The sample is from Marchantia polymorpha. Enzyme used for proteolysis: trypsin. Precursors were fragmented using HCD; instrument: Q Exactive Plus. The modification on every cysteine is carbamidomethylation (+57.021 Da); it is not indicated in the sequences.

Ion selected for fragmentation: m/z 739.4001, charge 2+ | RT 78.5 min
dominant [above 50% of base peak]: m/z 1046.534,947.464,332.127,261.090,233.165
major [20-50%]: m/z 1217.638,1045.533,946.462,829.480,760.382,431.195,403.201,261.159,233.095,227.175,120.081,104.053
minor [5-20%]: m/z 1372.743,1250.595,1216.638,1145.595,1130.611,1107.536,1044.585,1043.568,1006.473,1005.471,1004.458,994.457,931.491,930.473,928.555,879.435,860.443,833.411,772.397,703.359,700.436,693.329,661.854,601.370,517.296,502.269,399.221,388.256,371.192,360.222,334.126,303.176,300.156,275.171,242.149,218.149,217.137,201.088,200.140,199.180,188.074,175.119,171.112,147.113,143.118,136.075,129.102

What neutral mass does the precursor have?
1476.786 Da = 2 × (m/z − 1.00728).

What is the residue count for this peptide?
It contains 14 residues.

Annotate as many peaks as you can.
y_1 +K at 147.113; y_2 +A at 218.149; y_4 +AA at 360.222; y_6 +QL at 601.370; y_7 +V at 700.436; y_8 +E at 829.480; y_9 +V at 928.555; y_10 +D at 1043.568; y_11 +S at 1130.611; y_12 +S at 1217.638; b_2 +LF at 261.159; b_9 at 1005.471; y_1-H2O at 129.102; y_2-H2O at 200.140; a_2 at 233.165; immonium F at 120.081; b_9 isotope at 1006.473

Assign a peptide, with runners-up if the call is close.
LFSSDVEVQLAAAK
How sure: 99%
Next best: n/a
Probable co-eluting peptide: MEAVVWGGEELGAK, charge 2, m/z 738.36; its peaks: b_2 at 261.090; y_3 at 275.171; b_3 at 332.127; y_4 at 388.256; b_4 at 431.195; y_5 at 517.296; y_7 at 703.359; y_8 at 760.382; y_9 at 946.462; y_10 at 1045.533